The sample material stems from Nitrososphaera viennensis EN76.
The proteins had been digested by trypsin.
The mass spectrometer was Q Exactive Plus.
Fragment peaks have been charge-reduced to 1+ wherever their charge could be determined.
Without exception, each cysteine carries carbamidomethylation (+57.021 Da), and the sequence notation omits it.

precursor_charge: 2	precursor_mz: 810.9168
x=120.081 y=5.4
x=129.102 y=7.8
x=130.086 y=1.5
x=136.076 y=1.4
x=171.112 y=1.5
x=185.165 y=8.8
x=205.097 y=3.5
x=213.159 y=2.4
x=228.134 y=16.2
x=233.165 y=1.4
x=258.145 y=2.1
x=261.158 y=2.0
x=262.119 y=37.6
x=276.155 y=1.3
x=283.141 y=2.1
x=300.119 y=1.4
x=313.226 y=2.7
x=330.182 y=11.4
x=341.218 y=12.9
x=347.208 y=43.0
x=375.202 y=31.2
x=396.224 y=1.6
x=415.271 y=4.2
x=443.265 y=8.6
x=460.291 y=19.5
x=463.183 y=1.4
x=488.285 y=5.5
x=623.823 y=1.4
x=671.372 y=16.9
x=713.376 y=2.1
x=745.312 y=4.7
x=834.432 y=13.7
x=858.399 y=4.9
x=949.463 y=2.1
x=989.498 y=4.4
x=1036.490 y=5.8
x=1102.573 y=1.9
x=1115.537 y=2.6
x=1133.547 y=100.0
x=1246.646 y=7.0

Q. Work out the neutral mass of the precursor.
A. Neutral mass: 1619.819 Da; formula: (m/z − 1.00728) × 2.

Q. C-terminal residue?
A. K, that is, lysine.

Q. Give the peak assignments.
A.
120.081: immonium F
129.102: y1-H2O
130.086: y1-NH3
136.076: immonium Y
171.112: int(GL)
205.097: b2
228.134: int(GGL)
258.145: y2-H2O
262.119: b3
276.155: y2
283.141: int(PNA)
300.119: int(PSD)
341.218: int(GGLL)
347.208: a4
375.202: b4
396.224: int(PNAI)
460.291: a5
463.183: int(PSDY)
488.285: b5
623.823: y11++
671.372: y6
834.432: y7
949.463: y8
1036.490: y9
1115.537: y10-H2O
1133.547: y10

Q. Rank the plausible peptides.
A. FGGLLPSDYPNAIEK
ID confidence: 0.99